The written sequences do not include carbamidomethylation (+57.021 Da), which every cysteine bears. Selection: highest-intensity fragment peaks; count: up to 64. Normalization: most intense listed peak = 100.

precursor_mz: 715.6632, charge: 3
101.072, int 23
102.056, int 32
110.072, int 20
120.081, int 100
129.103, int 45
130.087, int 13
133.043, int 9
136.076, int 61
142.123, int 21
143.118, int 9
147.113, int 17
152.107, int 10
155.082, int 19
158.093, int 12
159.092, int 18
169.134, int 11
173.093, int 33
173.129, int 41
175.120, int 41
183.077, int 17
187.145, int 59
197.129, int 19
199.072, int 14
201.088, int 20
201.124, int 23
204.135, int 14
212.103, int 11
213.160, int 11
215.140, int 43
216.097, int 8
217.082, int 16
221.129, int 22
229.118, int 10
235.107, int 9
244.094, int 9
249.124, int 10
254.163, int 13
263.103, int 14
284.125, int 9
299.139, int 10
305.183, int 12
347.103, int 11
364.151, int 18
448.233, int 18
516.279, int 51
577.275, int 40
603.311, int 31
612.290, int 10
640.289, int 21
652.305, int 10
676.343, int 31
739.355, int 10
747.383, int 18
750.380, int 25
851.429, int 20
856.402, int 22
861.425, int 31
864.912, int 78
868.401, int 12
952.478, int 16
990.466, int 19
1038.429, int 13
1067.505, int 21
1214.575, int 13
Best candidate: EATDPRPCEVENAVESWR
Estimated confidence: 99%
Modified residues: only the fixed ones | Elemental formula: C89H137N27O33S | Theoretical neutral mass: 2143.9593 Da | Matched intensity: 35% | Backbone bonds with an ion: 9 of 17 | Source protein: F-actin-capping protein subunit alpha-2 (CAPZA2, P47755) | Position in protein: 104-121 | Measured neutral mass: 2143.968 Da
Peak annotations:
  102.06 a_1+
  133.04 C(cam) immonium
  158.09 y_1-NH3+
  159.09 W immonium
  173.09 a_2+
  175.12 y_1+
  183.08 b_2-H2O+
  201.09 b_2+
  284.13 b_3-H2O+
  448.23 y_3+
  577.28 y_4+
  640.29 int(PRPCE)
  652.31 b_6-H2O+
  676.34 y_5+
  739.36 int(PRPCEV)
  747.38 y_6+
  856.40 y_14-NH3++
  861.43 y_7+
  864.91 y_14++
  990.47 y_8+
  1038.43 b_9-H2O+

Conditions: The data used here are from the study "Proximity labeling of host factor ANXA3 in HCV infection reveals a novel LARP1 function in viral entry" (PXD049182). Conditions of this sample: organism: Homo sapiens; hepatitis C virus; strain: Huh7.5; material: cell lysate streptavidin pull-down; extract: biotinylated proteins, streptavidin enrichment, in-gel trypsin digest. Protein digestion was performed with trypsin. Peptides were fragmented with HCD and the spectra were recorded on Q Exactive.